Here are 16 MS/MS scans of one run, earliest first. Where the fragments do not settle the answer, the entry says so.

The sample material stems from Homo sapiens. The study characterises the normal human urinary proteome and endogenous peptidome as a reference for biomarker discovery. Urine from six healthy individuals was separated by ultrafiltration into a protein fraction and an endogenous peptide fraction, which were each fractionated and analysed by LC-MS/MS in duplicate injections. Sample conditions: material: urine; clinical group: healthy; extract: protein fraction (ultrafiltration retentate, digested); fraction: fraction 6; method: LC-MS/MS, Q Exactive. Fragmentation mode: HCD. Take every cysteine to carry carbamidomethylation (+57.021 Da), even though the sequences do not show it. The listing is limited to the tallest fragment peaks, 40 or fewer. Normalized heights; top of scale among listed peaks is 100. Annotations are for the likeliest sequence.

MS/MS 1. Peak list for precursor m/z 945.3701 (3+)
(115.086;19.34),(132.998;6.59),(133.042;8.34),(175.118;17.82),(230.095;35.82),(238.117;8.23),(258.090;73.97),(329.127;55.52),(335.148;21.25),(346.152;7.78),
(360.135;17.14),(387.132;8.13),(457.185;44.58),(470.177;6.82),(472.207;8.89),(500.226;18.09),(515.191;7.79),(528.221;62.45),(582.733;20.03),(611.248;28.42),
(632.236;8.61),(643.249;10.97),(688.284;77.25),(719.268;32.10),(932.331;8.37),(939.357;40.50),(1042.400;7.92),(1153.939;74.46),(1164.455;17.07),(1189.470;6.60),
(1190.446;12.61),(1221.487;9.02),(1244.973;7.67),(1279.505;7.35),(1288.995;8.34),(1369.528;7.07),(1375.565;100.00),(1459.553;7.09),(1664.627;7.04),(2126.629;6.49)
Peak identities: 175.118 is y1 +R, 335.148 is y2 +C, 472.207 is y3 +H, 632.236 is y4 +C, 719.268 is y5 +S, 360.135 is y5^2, 939.357 is y7 +GY, 470.177 is y7^2, 1164.455 is y9 +PQ, 582.733 is y9^2, 1221.487 is y10 +G, 611.248 is y10^2, 1375.565 is y12 +PG, 688.284 is y12^2, 1664.627 is y14 +CE, 1153.939 is y19^2, 1189.470 is y20^2 +A, 1288.995 is y22^2 +AQ, 258.090 is b2 +PC, 329.127 is b3 +A, 457.185 is b4 +Q, 528.221 is b5 +A, 1042.400 is b9, 1459.553 is b12 +QCE, 1244.973 is y21-NH3^2, 230.095 is a2, 500.226 is a5, 387.132 is internal-PCE, 515.191 is internal-PCEQ, 643.249 is internal-PCEQQ, 133.042 is immonium C(cam)
Possible peptides:
1. PCAQAPCEQQCEPGGPQGYSCHCR [99%]

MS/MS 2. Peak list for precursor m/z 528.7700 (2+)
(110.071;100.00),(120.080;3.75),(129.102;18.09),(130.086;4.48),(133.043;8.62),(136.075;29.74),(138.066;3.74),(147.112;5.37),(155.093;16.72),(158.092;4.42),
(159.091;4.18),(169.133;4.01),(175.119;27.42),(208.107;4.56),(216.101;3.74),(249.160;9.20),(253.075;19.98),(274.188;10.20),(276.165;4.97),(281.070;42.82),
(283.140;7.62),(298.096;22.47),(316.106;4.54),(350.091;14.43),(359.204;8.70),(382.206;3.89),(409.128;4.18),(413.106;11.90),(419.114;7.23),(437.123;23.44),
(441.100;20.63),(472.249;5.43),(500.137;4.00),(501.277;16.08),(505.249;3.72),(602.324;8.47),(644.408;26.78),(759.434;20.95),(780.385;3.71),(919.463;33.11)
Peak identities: 175.119 is y1 +R, 274.188 is y2 +V, 644.408 is y6, 759.434 is y7 +N[Deamidated], 919.463 is y8 +C, 298.096 is b2 +HC, 158.092 is y1-NH3, 110.071 is immonium H, 133.043 is immonium C(cam)
Possible peptides:
1. HCN[Deamidated]SGLLVR [90%]

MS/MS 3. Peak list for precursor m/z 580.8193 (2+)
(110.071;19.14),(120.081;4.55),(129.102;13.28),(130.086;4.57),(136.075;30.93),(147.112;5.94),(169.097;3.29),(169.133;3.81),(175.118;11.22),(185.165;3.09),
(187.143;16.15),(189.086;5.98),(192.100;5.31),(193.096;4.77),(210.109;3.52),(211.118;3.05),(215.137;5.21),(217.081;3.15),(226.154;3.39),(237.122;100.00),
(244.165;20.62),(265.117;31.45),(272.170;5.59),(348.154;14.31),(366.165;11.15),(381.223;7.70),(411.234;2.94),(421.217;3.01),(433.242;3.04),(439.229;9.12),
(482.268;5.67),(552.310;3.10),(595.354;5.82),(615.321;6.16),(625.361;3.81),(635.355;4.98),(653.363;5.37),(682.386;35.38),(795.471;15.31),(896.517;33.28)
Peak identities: 147.112 is y1 +K, 244.165 is y2 +P, 381.223 is y3 +H, 482.268 is y4 +T, 595.354 is y5 +I, 682.386 is y6 +S, 795.471 is y7 +I, 896.517 is y8 +T, 265.117 is b2 +TY, 366.165 is b3 +T, 129.102 is y1-H2O, 130.086 is y1-NH3, 226.154 is y2-H2O, 348.154 is b3-H2O, 237.122 is a2, 187.143 is internal-TI-CO, 215.137 is internal-TI, 439.229 is internal-SITH, 110.071 is immonium H, 136.075 is immonium Y
Possible peptides:
1. TYTISITHPK [99%]

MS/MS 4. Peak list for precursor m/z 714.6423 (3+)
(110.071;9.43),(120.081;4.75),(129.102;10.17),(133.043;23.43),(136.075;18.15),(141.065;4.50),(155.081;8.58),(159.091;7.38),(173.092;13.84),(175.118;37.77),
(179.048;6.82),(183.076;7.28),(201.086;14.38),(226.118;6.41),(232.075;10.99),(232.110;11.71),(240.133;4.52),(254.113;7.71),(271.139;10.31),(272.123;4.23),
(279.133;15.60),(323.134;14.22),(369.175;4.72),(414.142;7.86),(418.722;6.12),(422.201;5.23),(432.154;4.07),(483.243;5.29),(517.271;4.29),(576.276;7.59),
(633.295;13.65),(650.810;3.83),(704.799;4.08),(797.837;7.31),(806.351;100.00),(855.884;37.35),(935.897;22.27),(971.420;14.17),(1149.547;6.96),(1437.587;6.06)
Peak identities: 175.118 is y1 +R, 517.271 is y5, 418.722 is y7^2 +YR, 483.243 is y8^2 +E, 576.276 is y10^2 +GE, 633.295 is y11^2 +N, 806.351 is y13^2 +WC, 855.884 is y14^2 +V, 935.897 is y15^2 +C, 971.420 is y16^2 +A, 201.086 is b2 +EA, 272.123 is b3 +A, 432.154 is b4 +C, 704.799 is y12-NH3^2, 797.837 is y13-NH3^2, 183.076 is b2-H2O, 254.113 is b3-H2O, 414.142 is b4-H2O, 173.092 is a2, 232.075 is internal-AC, 133.043 is immonium C(cam), 136.075 is immonium Y, 159.091 is immonium W
Possible peptides:
1. EAACVWCNGEEYRGAVDR [99%]

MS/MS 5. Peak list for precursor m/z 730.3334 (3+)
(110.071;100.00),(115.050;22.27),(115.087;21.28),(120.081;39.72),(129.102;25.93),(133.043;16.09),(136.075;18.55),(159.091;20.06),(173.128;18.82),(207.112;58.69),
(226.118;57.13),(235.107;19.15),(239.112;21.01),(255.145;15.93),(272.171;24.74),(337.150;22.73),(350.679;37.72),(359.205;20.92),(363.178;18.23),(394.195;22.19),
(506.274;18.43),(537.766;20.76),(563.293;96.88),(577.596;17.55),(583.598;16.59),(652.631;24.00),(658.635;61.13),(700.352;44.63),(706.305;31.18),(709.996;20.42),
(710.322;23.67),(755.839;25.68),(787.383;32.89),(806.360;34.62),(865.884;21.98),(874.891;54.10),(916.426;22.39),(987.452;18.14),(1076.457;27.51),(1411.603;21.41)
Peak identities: 272.171 is y2 +PR, 359.205 is y3 +S, 506.274 is y4 +F, 563.293 is y5 +G, 700.352 is y6 +H, 350.679 is y6^2, 787.383 is y7 +S, 394.195 is y7^2, 916.426 is y8 +E, 1076.457 is y9 +C, 1411.603 is y12 +SFT, 706.305 is y12^2, 755.839 is y13^2 +V, 806.360 is y14^2 +T, 874.891 is y15^2 +H, 987.452 is y17^2 +PQ, 658.635 is y17^3, 115.050 is b1 +[Carbamyl]-A, 255.145 is y2-NH3, 865.884 is y15-H2O^2, 207.112 is internal-SF-CO, 226.118 is internal-PQ, 235.107 is internal-SF, 239.112 is internal-HT, 363.178 is internal-PQH, 110.071 is immonium H, 120.081 is immonium F, 133.043 is immonium C(cam)
Possible peptides:
1. [Carbamyl]-ATPQHTVSFTCESHGFSPR [99%]

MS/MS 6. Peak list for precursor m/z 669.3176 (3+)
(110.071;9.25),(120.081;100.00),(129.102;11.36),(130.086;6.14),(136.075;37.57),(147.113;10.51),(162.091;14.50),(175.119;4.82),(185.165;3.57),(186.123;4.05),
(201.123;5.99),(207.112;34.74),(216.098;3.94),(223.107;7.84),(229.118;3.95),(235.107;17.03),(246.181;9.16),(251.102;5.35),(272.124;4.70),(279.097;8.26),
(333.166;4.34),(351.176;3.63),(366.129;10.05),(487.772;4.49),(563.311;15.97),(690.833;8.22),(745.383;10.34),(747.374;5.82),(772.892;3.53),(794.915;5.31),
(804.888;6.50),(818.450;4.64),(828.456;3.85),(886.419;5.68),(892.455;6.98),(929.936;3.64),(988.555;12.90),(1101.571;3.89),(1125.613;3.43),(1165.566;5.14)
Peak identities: 147.113 is y1 +K, 246.181 is y2 +V, 892.455 is y7, 1165.566 is y9 +CI, 690.833 is y11^2 +SQ, 747.374 is y12^2 +L, 804.888 is y13^2 +D, 886.419 is y14^2 +Y, 929.936 is y15^2 +S, 235.107 is b2 +FS, 129.102 is y1-H2O, 130.086 is y1-NH3, 828.456 is y7-CH4SO, 1101.571 is y9-CH4SO, 772.892 is y13-CH4SO^2, 207.112 is a2, 201.123 is internal-LS, 216.098 is internal-SQ, 223.107 is internal-SY-CO, 229.118 is internal-DL, 251.102 is internal-SY, 279.097 is internal-YD, 366.129 is internal-SYD, 120.081 is immonium F, 136.075 is immonium Y
Possible peptides:
1. FSYDLSQCINQM[Oxidation]KEVK [99%]

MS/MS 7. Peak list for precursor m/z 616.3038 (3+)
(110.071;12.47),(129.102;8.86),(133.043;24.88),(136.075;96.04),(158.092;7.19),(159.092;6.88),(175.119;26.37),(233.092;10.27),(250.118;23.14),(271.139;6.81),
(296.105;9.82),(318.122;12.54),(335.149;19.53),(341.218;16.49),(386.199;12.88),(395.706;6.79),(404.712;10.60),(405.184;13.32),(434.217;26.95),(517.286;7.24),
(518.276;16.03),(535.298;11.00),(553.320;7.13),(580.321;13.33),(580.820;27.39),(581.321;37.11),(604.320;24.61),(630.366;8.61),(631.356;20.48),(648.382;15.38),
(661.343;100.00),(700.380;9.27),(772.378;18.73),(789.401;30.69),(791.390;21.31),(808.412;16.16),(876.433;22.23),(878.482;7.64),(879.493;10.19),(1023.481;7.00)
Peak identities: 175.119 is y1 +R, 335.149 is y2 +C, 434.217 is y3 +V, 604.320 is y5 +GL, 661.343 is y6 +G, 789.401 is y7 +Q, 876.433 is y8 +S, 535.298 is b5, 648.382 is b6 +I, 808.412 is b7 +C, 404.712 is b7^2, 318.122 is y2-NH3, 772.378 is y7-NH3, 405.184 is b4-NH3, 517.286 is b5-H2O, 518.276 is b5-NH3, 630.366 is b6-H2O, 631.356 is b6-NH3, 791.390 is b7-NH3, 395.706 is b7-H2O^2, 158.092 is a2, 110.071 is immonium H, 133.043 is immonium C(cam), 136.075 is immonium Y
Possible peptides:
1. QGVHLICYSQGGLVCR [90%]

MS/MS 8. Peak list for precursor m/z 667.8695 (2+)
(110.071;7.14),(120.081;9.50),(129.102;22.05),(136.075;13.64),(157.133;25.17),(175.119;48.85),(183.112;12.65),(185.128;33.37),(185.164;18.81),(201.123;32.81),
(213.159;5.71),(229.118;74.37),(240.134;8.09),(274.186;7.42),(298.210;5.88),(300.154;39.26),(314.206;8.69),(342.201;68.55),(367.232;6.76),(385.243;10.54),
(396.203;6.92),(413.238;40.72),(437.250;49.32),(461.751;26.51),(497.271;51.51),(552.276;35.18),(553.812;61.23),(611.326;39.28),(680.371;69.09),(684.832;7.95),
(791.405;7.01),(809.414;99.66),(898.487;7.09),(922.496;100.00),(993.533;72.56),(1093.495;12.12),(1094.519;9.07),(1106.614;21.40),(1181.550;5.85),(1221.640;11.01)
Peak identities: 175.119 is y1 +R, 274.186 is y2 +V, 437.250 is y3 +Y, 552.276 is y4 +D, 680.371 is y5 +K, 809.414 is y6 +E, 922.496 is y7 +L, 461.751 is y7^2, 993.533 is y8 +A, 497.271 is y8^2, 1106.614 is y9 +L, 553.812 is y9^2, 1221.640 is y10 +D, 611.326 is y10^2, 229.118 is b2 +LD, 342.201 is b3 +L, 413.238 is b4 +A, 898.487 is b8, 791.405 is y6-H2O, 396.203 is y6-H2O^2, 201.123 is a2, 314.206 is a3, 385.243 is a4, 157.133 is internal-LA-CO, 185.128 is internal-LA, 298.210 is internal-LAL, 300.154 is internal-DLA, 136.075 is immonium Y
Possible peptides:
1. LDLALEKDYVR [99%]

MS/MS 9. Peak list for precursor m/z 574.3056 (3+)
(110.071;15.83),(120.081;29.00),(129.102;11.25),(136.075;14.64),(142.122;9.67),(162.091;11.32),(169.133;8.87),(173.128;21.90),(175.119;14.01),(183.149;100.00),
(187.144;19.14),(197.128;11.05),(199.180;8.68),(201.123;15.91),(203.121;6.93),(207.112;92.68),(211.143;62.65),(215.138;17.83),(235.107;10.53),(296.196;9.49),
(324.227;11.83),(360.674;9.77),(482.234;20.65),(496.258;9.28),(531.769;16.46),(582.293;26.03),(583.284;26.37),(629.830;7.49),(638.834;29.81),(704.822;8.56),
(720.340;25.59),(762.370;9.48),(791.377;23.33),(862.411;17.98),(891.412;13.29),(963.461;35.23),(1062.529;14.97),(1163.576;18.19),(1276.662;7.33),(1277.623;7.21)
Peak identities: 175.119 is y1 +R, 583.284 is y5, 720.340 is y6 +H, 360.674 is y6^2, 791.377 is y7 +A, 862.411 is y8 +A, 963.461 is y9 +T, 482.234 is y9^2, 1062.529 is y10 +V, 531.769 is y10^2, 1163.576 is y11 +T, 582.293 is y11^2, 1276.662 is y12 +I, 638.834 is y12^2, 235.107 is b2 +SF, 629.830 is y12-H2O^2, 207.112 is a2, 173.128 is internal-TV-CO, 183.149 is internal-PI-CO, 187.144 is internal-IT-CO, 197.128 is internal-IT-H2O, 201.123 is internal-TV, 211.143 is internal-PI, 215.138 is internal-IT, 324.227 is internal-PII, 110.071 is immonium H, 120.081 is immonium F, 136.075 is immonium Y
Possible peptides:
1. SFPIITVTAAHSGTYR [99%]

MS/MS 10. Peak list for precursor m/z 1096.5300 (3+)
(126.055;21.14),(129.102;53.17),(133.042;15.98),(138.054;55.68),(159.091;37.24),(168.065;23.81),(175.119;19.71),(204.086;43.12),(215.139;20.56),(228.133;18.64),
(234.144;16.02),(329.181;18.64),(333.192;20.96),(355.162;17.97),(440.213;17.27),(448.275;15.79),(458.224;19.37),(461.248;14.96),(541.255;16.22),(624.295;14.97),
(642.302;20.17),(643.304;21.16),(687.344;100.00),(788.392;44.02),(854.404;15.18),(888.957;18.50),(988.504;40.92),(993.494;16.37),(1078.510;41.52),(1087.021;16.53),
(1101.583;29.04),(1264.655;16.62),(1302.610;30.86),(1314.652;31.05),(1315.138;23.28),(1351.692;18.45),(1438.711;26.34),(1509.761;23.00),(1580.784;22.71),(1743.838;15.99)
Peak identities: 333.192 is y2 +WK, 461.248 is y3 +Q, 687.344 is y5 +PE, 788.392 is y6 +T, 988.504 is y8 +SL, 1101.583 is y9 +L, 1264.655 is y10 +Y, 1351.692 is y11 +S, 1438.711 is y12 +S, 1509.761 is y13 +A, 1580.784 is y14 +A, 1743.838 is y15 +Y, 993.494 is y17^2 +NK, 1314.652 is y23^2, 228.133 is b3 +AGV, 458.224 is b5 +ET, 1302.610 is b13, 854.404 is b16^2 +NKY, 129.102 is y1-H2O, 440.213 is b5-H2O, 541.255 is b6-H2O, 642.302 is b7-H2O, 643.304 is b13-NH3^2, 215.139 is internal-LT, 159.091 is immonium W
Possible peptides:
1. AGVETTTPSKQSN[Deamidated]NKYAASSYLSLTPEQWK [80%]
2. AGVETTTPSKQ[Deamidated]SNNKYAASSYLSLTPEQWK [10%]

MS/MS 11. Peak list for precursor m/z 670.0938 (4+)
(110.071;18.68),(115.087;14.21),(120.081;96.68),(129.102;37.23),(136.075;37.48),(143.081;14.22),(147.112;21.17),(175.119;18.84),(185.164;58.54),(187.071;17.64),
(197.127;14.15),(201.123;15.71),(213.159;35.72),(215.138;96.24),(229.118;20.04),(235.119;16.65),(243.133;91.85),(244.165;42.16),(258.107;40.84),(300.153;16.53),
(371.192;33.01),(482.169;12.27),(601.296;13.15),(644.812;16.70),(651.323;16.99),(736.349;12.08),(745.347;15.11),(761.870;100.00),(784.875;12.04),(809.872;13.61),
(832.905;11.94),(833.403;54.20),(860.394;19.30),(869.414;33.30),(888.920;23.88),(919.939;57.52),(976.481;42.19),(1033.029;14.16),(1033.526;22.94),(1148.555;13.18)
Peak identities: 175.119 is y1 +R, 601.296 is y10^2, 644.812 is y11^2 +S, 761.870 is y13^2 +PH, 869.414 is y15^2 +SQ, 919.939 is y16^2 +T, 976.481 is y17^2 +L, 651.323 is y17^3, 1033.029 is y18^2 +L, 243.133 is b2 +IE, 215.138 is a2, 115.087 is internal-AA-CO, 143.081 is internal-AA, 187.071 is internal-DA, 197.127 is internal-PV, 201.123 is internal-ID-CO, 229.118 is internal-ID, 235.119 is internal-PH, 258.107 is internal-DAA, 300.153 is internal-IDA, 371.192 is internal-IDAA, 110.071 is immonium H, 1033.526 is y18^2+i
Possible peptides:
1. IEIDAALLTSQPHSPLCSGCRPVR [90%]

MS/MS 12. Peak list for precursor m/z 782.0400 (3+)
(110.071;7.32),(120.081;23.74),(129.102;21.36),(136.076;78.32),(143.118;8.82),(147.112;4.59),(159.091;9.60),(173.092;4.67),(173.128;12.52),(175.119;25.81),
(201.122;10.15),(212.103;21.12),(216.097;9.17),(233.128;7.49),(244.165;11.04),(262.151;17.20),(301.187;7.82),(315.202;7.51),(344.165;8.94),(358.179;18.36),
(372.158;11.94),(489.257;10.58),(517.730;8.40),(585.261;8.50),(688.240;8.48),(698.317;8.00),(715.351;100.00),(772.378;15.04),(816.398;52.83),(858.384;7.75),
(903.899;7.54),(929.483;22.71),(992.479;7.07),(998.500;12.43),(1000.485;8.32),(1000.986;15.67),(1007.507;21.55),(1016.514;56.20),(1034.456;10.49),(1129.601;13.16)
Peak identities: 175.119 is y1 +R, 489.257 is y3 +QW, 715.351 is y5 +PE, 358.179 is y5^2, 816.398 is y6 +T, 929.483 is y7 +L, 1016.514 is y8 +S, 1129.601 is y9 +L, 1007.507 is y17^2, 216.097 is b2 +QS, 998.500 is y8-H2O, 1034.456 is b10-H2O, 517.730 is b10-H2O^2, 173.128 is internal-LS-CO, 201.122 is internal-LS, 136.076 is immonium Y, 159.091 is immonium W
Possible peptides:
1. QSN[Deamidated]NKYAASSYLSLTPEQWR [60%]
2. Q[Deamidated]SNNKYAASSYLSLTPEQWR [10%]
3. QSNN[Deamidated]KYAASSYLSLTPEQWR [10%]
4. QSNNKYAASSYLSLTPEQWR at M+1 [10%]

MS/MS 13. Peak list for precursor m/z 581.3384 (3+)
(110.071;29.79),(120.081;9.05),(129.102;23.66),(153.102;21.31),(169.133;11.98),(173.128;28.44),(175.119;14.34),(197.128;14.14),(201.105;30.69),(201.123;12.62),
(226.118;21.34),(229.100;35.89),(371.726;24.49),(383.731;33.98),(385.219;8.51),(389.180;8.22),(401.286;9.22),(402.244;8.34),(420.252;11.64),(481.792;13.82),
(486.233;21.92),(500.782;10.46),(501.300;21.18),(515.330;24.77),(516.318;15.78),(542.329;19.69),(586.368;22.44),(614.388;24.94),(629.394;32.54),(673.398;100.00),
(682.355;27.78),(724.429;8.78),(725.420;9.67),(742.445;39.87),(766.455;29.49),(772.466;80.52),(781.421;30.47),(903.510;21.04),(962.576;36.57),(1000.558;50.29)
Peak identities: 175.119 is y1 +R, 402.244 is y3 +NI, 515.330 is y4 +L, 586.368 is y5 +A, 673.398 is y6 +S, 772.466 is y7 +V, 903.510 is y8 +M, 1000.558 is y9 +P, 500.782 is y9^2, 201.123 is b2 +SL, 501.300 is b5 +KTA, 614.388 is b6 +L, 742.445 is b7 +Q, 371.726 is b7^2, 420.252 is b8^2 +P, 385.219 is y3-NH3, 724.429 is b7-H2O, 725.420 is b7-NH3, 173.128 is a2, 201.105 is internal-PM-CO, 226.118 is internal-QP, 229.100 is internal-PM
Possible peptides:
1. SLKTALQPMVSALNIR [99%]

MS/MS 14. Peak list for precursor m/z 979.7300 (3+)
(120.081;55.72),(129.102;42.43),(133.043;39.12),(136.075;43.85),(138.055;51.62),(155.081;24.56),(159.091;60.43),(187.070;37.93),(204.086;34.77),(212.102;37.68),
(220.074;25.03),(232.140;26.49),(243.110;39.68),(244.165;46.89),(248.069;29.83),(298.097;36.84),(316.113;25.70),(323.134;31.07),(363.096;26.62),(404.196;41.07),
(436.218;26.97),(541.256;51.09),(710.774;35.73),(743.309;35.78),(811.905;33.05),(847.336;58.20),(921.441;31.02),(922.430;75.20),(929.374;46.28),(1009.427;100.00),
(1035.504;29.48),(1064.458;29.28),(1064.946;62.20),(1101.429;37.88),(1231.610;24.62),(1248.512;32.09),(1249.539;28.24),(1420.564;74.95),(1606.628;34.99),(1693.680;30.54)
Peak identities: 244.165 is y2 +PK, 404.196 is y3 +C, 541.256 is y4 +H, 743.309 is y6 +SD, 1101.429 is y9 +GDW, 1248.512 is y10 +F, 1420.564 is y12 +GD, 710.774 is y12^2, 1606.628 is y13 +W, 1693.680 is y14 +S, 847.336 is y14^2, 1009.427 is y18^2, 248.069 is b2 +CS, 363.096 is b3 +D, 129.102 is y1-H2O, 1064.946 is y19-H2O^2, 133.043 is a1, 220.074 is a2, 155.081 is internal-GP, 187.070 is internal-GE, 212.102 is internal-GPG, 298.097 is internal-HC, 316.113 is internal-GEE, 120.081 is immonium F, 159.091 is immonium W
Possible peptides:
1. CSDGEELQ[Deamidated]GPGLSWGDFGDWSDHCPK [75%]
2. CSDGEELQGPGLSWGDFGDWSDHCPK at M+1 [15%]

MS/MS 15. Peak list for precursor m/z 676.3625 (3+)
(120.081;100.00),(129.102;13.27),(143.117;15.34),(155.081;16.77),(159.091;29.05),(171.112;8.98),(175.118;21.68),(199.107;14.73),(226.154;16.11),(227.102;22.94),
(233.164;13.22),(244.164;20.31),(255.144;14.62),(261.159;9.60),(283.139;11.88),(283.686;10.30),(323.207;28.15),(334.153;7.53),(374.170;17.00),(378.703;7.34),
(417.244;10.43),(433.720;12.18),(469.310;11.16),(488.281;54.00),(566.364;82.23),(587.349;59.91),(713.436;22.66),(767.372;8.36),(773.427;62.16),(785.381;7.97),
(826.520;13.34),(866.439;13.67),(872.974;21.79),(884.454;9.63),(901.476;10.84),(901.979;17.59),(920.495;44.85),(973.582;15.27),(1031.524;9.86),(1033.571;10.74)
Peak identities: 175.118 is y1 +R, 417.244 is y3 +LE, 488.281 is y4 +A, 587.349 is y5 +V, 773.427 is y6 +W, 920.495 is y7 +F, 1033.571 is y8 +L, 872.974 is y16^2, 901.476 is y17^2 +G, 283.139 is b4, 378.703 is y6-NH3^2, 255.144 is a4, 143.117 is internal-VA-CO, 155.081 is internal-GP, 171.112 is internal-VA, 233.164 is internal-LF-CO, 261.159 is internal-LF, 334.153 is internal-FW, 120.081 is immonium F, 159.091 is immonium W, 901.979 is y17^2+i
Possible peptides:
1. AGPGPGGGSKDLLFWVALER [90%]
Probable second peptide in the scan: PAPEFLGGPSVFLFPPKPK/3 at m/z 675.71, with 244.164 is y2, 469.310 is y4, 566.364 is y5, 713.436 is y6, 826.520 is y7, 866.439 is b9, 973.582 is y8

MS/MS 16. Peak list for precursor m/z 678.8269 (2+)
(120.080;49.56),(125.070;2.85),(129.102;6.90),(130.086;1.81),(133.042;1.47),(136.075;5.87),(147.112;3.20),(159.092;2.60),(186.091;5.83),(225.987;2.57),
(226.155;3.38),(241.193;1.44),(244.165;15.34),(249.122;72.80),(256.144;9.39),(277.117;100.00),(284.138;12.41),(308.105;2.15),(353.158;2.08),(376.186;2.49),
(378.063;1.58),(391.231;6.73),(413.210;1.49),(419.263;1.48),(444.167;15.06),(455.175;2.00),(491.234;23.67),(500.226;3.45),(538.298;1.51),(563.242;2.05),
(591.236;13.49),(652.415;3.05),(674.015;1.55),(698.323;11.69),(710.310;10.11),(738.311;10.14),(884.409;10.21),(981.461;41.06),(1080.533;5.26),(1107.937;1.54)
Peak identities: 147.112 is y1 +K, 244.165 is y2 +P, 391.231 is y3 +F, 538.298 is y4 +F, 698.323 is y5 +C, 884.409 is y6 +W, 981.461 is y7 +P, 491.234 is y7^2, 1080.533 is y8 +V, 277.117 is b2 +FE, 376.186 is b3 +V, 129.102 is y1-H2O, 130.086 is y1-NH3, 226.155 is y2-H2O, 249.122 is a2, 256.144 is internal-PW-CO, 284.138 is internal-PW, 308.105 is internal-CF, 444.167 is internal-PWC, 455.175 is internal-CFF, 591.236 is internal-PWCF, 120.080 is immonium F, 133.042 is immonium C(cam), 159.092 is immonium W
Possible peptides:
1. FEVPWCFFPK [99%]